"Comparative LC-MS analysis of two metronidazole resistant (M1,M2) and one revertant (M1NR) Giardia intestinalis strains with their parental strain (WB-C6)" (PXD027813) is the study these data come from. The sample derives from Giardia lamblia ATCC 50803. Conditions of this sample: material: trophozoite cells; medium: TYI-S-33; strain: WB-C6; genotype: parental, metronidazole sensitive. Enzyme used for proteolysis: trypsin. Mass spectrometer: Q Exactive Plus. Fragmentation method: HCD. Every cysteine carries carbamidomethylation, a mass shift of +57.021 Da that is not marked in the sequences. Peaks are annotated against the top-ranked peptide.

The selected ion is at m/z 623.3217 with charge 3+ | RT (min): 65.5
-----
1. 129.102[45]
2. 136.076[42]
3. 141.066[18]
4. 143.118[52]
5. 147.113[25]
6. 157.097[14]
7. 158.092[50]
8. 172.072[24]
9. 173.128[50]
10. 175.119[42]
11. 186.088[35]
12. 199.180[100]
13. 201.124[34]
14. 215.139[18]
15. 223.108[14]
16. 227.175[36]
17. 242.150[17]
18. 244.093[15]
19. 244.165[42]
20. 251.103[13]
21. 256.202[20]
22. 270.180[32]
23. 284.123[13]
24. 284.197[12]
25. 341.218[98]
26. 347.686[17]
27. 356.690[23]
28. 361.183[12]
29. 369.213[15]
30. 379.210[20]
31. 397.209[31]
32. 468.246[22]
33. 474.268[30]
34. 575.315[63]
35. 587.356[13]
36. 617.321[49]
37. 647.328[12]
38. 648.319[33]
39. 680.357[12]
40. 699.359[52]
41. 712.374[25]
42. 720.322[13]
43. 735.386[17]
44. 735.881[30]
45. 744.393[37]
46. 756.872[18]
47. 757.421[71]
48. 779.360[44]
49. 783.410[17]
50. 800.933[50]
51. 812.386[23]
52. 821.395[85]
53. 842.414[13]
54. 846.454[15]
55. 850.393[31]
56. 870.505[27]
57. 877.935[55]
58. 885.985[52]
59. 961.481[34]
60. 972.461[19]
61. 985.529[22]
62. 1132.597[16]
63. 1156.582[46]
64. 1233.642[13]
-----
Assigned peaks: y1-NH3 (158.092) | y1 (175.119) | a2 (199.180) | b2 (227.175) | y6-H2O^2 (347.686) | y6^2 (356.690) | y3 (361.183) | y4 (474.268) | y5 (575.315) | p-H2O^3 (617.321) | b11^2 (647.328) | y12^2 (699.359) | y6 (712.374) | y13^2 (756.872) | y7 (783.410) | y14-H2O^2 (812.386) | y14^2 (821.395) | y15^2 (877.935) | b8 (972.461) | b10 (1156.582)
Ranked matches:
1. LLEDTRDELAHTLGER, very strong, 99%
Chemical formula: C78H130N24O29
Monoisotopic mass: 1866.9436 Da
Error: -0.2 ppm
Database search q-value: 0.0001
Taxon: Giardia intestinalis
Precursor neutral mass: 1866.943 Da
Order taken from the database: T5-E8, G14-E15